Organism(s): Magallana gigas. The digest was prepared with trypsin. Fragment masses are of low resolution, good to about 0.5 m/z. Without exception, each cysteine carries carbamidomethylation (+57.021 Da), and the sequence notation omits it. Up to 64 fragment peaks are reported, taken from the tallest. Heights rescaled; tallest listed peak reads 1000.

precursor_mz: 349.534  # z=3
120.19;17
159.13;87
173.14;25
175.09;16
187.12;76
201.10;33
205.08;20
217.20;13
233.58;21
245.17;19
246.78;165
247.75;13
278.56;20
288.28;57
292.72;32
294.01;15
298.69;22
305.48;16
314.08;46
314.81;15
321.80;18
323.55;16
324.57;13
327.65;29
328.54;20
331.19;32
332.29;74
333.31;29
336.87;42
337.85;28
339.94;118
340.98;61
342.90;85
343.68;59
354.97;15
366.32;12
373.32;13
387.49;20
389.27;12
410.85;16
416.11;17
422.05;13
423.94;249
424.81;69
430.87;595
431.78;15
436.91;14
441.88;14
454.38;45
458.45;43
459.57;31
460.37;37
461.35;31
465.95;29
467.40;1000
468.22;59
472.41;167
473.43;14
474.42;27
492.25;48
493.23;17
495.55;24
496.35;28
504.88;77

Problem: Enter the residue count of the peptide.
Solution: A total of 9 residues.

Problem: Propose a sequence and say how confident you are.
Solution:
1) LSDRDSLLK (confidence 0.95)

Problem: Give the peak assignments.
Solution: y8++ = 467.40, y7++ = 423.94, b4+ = 472.41, y4+ = 460.37, b2+ = 201.10, a2+ = 173.14, b4+ iso1 = 473.43

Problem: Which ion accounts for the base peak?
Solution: The signal at m/z 467.40 is annotated y8++: the last 8 residues (SDRDSLLK), charge 2+.